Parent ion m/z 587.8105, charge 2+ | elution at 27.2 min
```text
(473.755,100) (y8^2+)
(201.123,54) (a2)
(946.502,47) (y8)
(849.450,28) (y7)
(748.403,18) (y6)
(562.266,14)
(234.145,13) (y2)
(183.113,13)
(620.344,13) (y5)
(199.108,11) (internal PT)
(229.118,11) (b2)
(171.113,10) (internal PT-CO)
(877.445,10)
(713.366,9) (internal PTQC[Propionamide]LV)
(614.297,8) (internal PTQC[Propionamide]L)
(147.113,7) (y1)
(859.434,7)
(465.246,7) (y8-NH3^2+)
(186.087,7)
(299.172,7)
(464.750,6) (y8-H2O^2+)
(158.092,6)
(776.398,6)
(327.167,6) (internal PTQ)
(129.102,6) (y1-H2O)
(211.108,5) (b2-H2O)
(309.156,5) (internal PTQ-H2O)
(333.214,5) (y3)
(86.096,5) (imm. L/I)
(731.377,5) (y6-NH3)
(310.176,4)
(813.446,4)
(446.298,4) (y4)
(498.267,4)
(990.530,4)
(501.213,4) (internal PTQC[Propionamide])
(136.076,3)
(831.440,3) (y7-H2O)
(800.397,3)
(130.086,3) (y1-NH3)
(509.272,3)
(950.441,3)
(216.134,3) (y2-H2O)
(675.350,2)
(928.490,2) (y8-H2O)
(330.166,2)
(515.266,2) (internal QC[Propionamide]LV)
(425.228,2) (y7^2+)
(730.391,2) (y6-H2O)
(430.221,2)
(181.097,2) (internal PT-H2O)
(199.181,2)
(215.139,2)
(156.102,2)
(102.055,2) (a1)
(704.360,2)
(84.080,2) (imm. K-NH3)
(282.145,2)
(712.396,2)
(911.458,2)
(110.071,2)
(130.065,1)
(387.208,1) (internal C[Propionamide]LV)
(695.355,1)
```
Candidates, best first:
1) EVPTQC[Propionamide]LVSK [90%]
Formula: C50H87N13O17S
Calculated monoisotopic mass: 1173.6064 Da
Explained intensity: 77%
Order not fixed by the main ion series: E1-V2

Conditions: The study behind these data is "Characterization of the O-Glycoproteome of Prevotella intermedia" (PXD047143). Species sampled: Prevotella intermedia ATCC 25611 = DSM 20706. Sample details: strain: ATCC 25611. Proteins were digested with trypsin. The mass spectrometer used for acquisition was Orbitrap Fusion Lumos.